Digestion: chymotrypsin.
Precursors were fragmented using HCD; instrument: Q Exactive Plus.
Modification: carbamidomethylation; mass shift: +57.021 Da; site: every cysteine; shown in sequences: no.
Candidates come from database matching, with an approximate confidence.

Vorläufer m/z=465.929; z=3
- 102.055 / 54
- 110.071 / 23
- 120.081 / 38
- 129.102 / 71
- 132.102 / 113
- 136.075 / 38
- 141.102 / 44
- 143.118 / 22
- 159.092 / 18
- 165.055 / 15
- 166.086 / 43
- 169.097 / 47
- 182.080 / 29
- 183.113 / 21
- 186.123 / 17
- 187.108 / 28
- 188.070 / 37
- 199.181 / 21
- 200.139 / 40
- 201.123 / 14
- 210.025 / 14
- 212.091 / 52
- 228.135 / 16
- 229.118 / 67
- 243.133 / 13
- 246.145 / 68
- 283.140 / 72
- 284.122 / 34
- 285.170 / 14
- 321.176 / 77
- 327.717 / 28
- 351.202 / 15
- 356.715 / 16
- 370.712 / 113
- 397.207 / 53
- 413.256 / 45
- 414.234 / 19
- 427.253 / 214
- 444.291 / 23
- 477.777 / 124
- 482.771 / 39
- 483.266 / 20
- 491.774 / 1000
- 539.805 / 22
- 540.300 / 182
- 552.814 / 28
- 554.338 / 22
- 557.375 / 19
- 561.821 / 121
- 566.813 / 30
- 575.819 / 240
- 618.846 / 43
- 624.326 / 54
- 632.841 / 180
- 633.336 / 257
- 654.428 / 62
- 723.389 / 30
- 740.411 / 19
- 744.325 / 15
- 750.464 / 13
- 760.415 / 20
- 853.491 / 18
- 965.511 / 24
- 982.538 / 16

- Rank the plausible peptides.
  RRAAGEVLEPANL (0.99)

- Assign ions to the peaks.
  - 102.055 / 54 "imm E"
- 110.071 / 23 "none"
- 120.081 / 38 "none"
- 129.102 / 71 "none"
- 132.102 / 113 "y1"
- 136.075 / 38 "none"
- 141.102 / 44 "internal PA-CO"
- 143.118 / 22 "none"
- 159.092 / 18 "none"
- 165.055 / 15 "none"
- 166.086 / 43 "none"
- 169.097 / 47 "internal PA"
- 182.080 / 29 "none"
- 183.113 / 21 "none"
- 186.123 / 17 "none"
- 187.108 / 28 "none"
- 188.070 / 37 "none"
- 199.181 / 21 "none"
- 200.139 / 40 "none"
- 201.123 / 14 "none"
- 210.025 / 14 "none"
- 212.091 / 52 "none"
- 228.135 / 16 "y2-H2O"
- 229.118 / 67 "y2-NH3"
- 243.133 / 13 "internal LE"
- 246.145 / 68 "y2"
- 283.140 / 72 "internal PAN"
- 284.122 / 34 "none"
- 285.170 / 14 "none"
- 321.176 / 77 "b6 2+"
- 327.717 / 28 "none"
- 351.202 / 15 "none"
- 356.715 / 16 "none"
- 370.712 / 113 "b7 2+"
- 397.207 / 53 "y4-NH3"
- 413.256 / 45 "none"
- 414.234 / 19 "y4"
- 427.253 / 214 "b8 2+"
- 444.291 / 23 "none"
- 477.777 / 124 "none"
- 482.771 / 39 "b9-H2O 2+"
- 483.266 / 20 "b9-NH3 2+"
- 491.774 / 1000 "b9 2+"
- 539.805 / 22 "none"
- 540.300 / 182 "b10 2+"
- 552.814 / 28 "none"
- 554.338 / 22 "none"
- 557.375 / 19 "none"
- 561.821 / 121 "none"
- 566.813 / 30 "b11-H2O 2+"
- 575.819 / 240 "b11 2+"
- 618.846 / 43 "none"
- 624.326 / 54 "b6-NH3"
- 632.841 / 180 "b12 2+"
- 633.336 / 257 "none"
- 654.428 / 62 "none"
- 723.389 / 30 "b7-NH3"
- 740.411 / 19 "b7"
- 744.325 / 15 "none"
- 750.464 / 13 "none"
- 760.415 / 20 "none"
- 853.491 / 18 "b8"
- 965.511 / 24 "b9-NH3"
- 982.538 / 16 "b9"

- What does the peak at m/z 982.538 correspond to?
  m/z 982.538 is labelled b9, which refers to the first 9 residues (RRAAGEVLE), charge 1+.